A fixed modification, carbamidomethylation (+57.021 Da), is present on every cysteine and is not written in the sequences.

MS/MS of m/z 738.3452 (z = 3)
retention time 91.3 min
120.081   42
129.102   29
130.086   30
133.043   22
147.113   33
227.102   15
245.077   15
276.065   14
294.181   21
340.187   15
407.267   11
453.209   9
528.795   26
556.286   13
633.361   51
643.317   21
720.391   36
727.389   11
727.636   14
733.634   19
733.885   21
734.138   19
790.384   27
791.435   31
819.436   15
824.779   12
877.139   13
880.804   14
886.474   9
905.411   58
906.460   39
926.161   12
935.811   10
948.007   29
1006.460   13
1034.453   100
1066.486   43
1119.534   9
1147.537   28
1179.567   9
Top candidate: DVRNASFDELCDASPELFK, near certain
Mods: only the fixed ones | Molecular formula: C95H145N25O34S | Calculated mass: 2212.0106 Da | Precursor error: +1.4 ppm | Intensity explained: 76% | Organism: Trichoplusia ni
Peak assignments: 120.081 -> immonium F, 129.102 -> y1-H2O, 130.086 -> y1-NH3, 133.043 -> immonium C(cam), 147.113 -> y1, 227.102 -> internal PE, 245.077 -> internal DE, 276.065 -> internal CD, 294.181 -> y2, 340.187 -> internal PEL, 407.267 -> y3, 453.209 -> b8^2, 556.286 -> b5, 633.361 -> y5, 643.317 -> b6, 720.391 -> y6, 790.384 -> b7, 791.435 -> y7, 905.411 -> b8, 906.460 -> y8, 1006.460 -> a9, 1034.453 -> b9, 1066.486 -> y9, 1147.537 -> b10, 1179.567 -> y10

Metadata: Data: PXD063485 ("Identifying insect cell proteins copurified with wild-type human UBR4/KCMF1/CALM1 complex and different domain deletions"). The sample was sourced from Trichoplusia ni. Sample details: strain: High Five cells; material: purified recombinant human UBR4/KCMF1/CALM1 complex with copurified insect proteins; extract: HisTrap affinity and size-exclusion purification. Enzymatic digestion was performed using trypsin. Mass spectrometer Orbitrap Exploris 480, fragmentation HCD.